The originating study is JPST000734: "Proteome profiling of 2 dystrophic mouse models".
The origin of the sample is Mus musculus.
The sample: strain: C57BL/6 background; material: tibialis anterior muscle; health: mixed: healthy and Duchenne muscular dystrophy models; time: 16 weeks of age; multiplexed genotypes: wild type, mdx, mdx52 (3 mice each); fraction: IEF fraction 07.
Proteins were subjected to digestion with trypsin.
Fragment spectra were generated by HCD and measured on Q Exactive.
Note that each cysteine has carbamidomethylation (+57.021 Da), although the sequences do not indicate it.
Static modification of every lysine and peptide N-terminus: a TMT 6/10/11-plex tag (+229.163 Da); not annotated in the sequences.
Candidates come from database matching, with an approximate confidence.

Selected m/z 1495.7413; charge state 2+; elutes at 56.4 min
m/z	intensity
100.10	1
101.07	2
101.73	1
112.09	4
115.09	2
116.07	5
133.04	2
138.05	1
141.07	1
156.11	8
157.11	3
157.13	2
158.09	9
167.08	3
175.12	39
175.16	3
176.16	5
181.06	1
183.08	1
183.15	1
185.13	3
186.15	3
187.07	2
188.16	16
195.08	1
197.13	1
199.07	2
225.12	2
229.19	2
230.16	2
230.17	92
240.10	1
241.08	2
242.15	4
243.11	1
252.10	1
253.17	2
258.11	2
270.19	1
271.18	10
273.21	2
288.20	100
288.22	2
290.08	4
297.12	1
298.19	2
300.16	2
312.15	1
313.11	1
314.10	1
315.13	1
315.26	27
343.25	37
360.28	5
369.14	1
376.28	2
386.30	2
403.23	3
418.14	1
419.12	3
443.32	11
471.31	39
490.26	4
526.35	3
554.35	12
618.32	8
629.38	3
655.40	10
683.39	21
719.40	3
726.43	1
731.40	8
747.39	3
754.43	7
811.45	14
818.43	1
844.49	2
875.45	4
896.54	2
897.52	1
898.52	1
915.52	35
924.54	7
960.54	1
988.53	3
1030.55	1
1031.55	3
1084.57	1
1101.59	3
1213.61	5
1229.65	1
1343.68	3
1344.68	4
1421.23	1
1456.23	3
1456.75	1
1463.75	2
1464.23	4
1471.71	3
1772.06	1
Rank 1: LQM[Oxidation]EAGLCEEQLNQADALLQSDIR
Conf.: 99%
Modifications: oxidation on M3
Theoretical neutral mass: 2989.4688 Da
Precursor mass error: -0.2 ppm
Cleavages seen: 18 of 23
From protein: Plectin (Plec, Q9QXS1)
Position in protein: 549-572
Precursor neutral mass: 2989.468 Da
What each peak is: 288.20 y2; 230.17 intact tag; 175.12 y1; 471.31 b2; 343.25 b1; 915.52 y8; 315.26 a1; 683.39 b4-CH4SO; 811.45 b6-CH4SO; 554.35 b3-CH4SO; 443.32 a2; 271.18 y2-NH3; 158.09 y1-NH3; 731.40 y6; 618.32 y5; 754.43 b5-CH4SO; 924.54 b7-CH4SO; 1213.61 b9-CH4SO; 112.09 imm(R-NH3); 490.26 y4; 242.15 internal-QL; 1344.68 y12 M+1; 875.45 b6; 290.08 internal-CE; 1343.68 y12; 747.39 b4; 403.23 y3; 719.40 a4; 185.13 internal-AL; 157.11 y1-H2O; 419.12 internal-CEE; 988.53 b7; 1101.59 y10; 258.11 internal-EQ; 1463.75 parent-CH4SO(2+); 101.07 imm(Q); 133.04 imm(C(cam)); 844.49 y7; 157.13 internal-AL-CO; 187.07 internal-AD; 300.16 internal-DAL; 243.11 internal-NQ; 818.43 b5; 1084.57 y10-NH3; 270.19 y2-H2O; 315.13 internal-QAD; 240.10 internal-EQ-H2O; 1030.55 y9; 1229.65 y11; 960.54 a7